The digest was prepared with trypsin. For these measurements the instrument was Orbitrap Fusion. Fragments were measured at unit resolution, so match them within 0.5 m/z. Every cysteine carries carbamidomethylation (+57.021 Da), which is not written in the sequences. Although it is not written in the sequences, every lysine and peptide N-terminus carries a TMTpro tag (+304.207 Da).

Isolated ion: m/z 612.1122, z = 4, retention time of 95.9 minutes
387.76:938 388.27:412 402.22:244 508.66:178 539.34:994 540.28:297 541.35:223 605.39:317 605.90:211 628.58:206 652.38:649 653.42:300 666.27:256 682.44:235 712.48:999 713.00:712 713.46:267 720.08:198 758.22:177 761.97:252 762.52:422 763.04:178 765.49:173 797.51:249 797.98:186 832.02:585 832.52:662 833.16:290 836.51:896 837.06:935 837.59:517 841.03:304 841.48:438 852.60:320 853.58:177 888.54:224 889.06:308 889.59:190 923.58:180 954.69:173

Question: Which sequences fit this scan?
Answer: VVRDPPLQVDVASILHLNR
Posterior probability: 99%

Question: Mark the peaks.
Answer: 387.76 is b4++, 402.22 is y3, 539.34 is y4, 540.28 is y4 iso1, 605.39 is b8++, 652.38 is y5, 653.42 is y5 iso1, 712.48 is b10++, 720.08 is b17+++, 761.97 is b11++, 765.49 is y6, 797.51 is b12++, 836.51 is y15++, 841.48 is b13++, 852.60 is y7, 888.54 is b14-H2O++, 923.58 is y8

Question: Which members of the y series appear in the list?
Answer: y3, y4, y5, y6, y7, y8 and y15.

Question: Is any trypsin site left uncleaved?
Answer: Number missed: 1, directly after R3.

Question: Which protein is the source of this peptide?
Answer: Pappalysin-1 (PAPPA, F6ZUN7), residues 888 to 906.